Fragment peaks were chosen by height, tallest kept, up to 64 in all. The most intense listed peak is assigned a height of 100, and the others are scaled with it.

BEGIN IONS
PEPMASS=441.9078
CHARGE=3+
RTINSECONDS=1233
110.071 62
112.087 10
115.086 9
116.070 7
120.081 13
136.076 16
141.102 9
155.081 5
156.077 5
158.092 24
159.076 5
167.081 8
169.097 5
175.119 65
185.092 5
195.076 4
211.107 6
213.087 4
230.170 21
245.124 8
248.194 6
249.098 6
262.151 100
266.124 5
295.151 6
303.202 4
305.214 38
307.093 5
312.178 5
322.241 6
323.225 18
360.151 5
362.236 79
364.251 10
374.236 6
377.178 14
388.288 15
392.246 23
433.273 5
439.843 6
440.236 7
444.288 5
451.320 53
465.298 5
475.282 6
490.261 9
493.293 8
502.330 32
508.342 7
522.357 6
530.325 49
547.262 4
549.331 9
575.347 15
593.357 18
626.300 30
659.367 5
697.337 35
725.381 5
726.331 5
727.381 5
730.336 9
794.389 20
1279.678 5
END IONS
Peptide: (+304.21)-GPAPAGEQHR
Chance of being right: 0.99
Other candidates: -
Mods: a TMTpro tag on the N-terminus; Mass error: -0.0 ppm; Protein match: Nucleolar protein 6 (Nol6, Q8R5K4); Location: 13-22; Stretches of unproven order: P2-A3, G6-E7
Fragment annotation: imm. H (110.071); imm. R-NH3 (112.087); int. PA-CO (141.102); y1-NH3 (158.092); int. PA (169.097); y1 (175.119); int. QH (266.124); y2-NH3 (295.151); cleaved tag (305.214); y2 (312.178); b1 (362.236); y3 (440.236); a3 (502.330); b3 (530.325); y5 (626.300); y6 (697.337); y7 (794.389)

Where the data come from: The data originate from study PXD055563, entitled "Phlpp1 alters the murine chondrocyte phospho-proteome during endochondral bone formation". Sample: Mus musculus. Sample details: material: chondrocytes; extract: total protein (unenriched); fraction: 04. Digestion was done with trypsin. MS/MS acquired on Orbitrap Fusion Lumos.